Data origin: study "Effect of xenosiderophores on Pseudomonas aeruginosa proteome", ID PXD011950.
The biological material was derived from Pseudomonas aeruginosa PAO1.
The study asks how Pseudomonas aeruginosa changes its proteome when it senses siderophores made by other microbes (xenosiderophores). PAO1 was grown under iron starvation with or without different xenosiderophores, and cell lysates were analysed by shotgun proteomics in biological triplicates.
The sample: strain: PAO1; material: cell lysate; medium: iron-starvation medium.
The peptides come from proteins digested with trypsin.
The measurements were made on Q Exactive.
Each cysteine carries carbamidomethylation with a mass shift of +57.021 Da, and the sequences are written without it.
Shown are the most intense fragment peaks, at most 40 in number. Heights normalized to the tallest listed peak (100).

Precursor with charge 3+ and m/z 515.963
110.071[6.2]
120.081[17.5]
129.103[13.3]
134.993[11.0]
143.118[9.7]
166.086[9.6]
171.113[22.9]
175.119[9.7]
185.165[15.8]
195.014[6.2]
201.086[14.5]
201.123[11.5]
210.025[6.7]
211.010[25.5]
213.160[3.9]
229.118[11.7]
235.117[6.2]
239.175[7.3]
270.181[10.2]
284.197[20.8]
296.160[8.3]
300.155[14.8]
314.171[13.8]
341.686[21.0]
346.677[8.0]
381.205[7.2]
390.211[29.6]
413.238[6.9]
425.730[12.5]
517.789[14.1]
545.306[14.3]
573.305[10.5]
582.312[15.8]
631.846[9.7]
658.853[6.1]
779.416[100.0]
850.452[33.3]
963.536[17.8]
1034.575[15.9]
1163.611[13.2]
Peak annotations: 110.071 is imm(H); 143.118 is a2; 171.113 is b2; 175.119 is y1; 185.165 is int(LV-CO); 201.086 is int(EA); 201.123 is int(VE-CO); 213.160 is int(LV); 229.118 is int(VE); 235.117 is int(PH); 270.181 is int(GLV); 284.197 is b3; 296.160 is int(EAL-H2O); 300.155 is int(VEA); 314.171 is int(EAL); 341.686 is y6^2; 381.205 is y7-H2O^2; 390.211 is y7^2; 413.238 is int(LVEA); 425.730 is y8^2; 517.789 is y10^2; 545.306 is y5; 573.305 is y11-H2O^2; 582.312 is y11^2; 631.846 is y12^2; 779.416 is y7; 850.452 is y8; 963.536 is y9; 1034.575 is y10; 1163.611 is y11
Candidates, best first: {"IGLVEALAPHGLAER": "confident"}
Modified residues: none | Elemental formula: C69H116N20O20 | Backbone bonds with an ion: 10 of 14 | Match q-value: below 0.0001 | From protein: Aromatic-amino-acid aminotransferase (phhC, P43336) | Protein positions: 324-338 | Species: Pseudomonas aeruginosa | Measured neutral mass: 1544.867 Da | Residues the ladder does not order: I1-G2, G11-E14